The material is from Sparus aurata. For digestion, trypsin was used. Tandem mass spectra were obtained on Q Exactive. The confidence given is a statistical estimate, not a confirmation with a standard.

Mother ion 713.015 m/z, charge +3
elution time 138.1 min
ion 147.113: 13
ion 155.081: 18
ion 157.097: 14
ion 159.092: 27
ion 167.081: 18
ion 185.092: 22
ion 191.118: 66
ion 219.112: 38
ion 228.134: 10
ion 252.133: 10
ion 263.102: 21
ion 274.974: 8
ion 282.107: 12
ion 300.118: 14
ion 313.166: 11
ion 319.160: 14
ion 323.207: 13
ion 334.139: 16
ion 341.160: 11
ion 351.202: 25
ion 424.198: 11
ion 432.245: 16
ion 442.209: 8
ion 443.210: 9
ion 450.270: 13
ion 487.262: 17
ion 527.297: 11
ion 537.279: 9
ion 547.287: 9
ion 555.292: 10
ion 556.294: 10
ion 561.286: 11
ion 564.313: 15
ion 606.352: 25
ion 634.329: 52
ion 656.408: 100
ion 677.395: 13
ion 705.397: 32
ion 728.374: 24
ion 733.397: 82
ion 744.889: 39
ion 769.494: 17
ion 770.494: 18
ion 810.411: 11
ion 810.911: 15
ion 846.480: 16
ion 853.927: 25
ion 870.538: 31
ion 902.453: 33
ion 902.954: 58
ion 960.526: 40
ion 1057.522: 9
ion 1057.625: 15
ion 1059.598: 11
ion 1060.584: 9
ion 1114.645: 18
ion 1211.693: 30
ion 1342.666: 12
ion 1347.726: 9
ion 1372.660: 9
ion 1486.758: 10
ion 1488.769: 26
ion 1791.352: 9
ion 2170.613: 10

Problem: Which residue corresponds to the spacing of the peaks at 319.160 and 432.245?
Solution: Subtraction gives 113.085, which matches the residue mass of leucine or isoleucine (L/I) (113.084).

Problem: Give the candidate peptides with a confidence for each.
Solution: AFDPSMPSTMRELLELGDK (prob. 0.99)

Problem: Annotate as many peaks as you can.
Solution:
ion	m/z
y1	147.113
y3	319.160
y4	432.245
y5	561.286
y13	1488.769
y13 2+	744.889
y14 2+	810.411
y15 2+	853.927
y16 2+	902.453
b2	219.112
b3	334.139
a2	191.118
internal-DPS-H2O	282.107
internal-DPS	300.118
y14 2+ isotope	810.911
y16 2+ isotope	902.954

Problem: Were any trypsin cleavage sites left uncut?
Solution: Yes; the enzyme missed 1, after R11.

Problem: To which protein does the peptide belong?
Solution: Fumarylacetoacetate hydrolase domain containing 2A (FAHD2A, A0A671U587), residues 83 to 101.

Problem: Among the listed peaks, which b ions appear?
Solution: b2 and b3.

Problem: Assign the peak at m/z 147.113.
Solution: The m/z 147.113 peak is y1, meaning the last residue (K), charge 1+.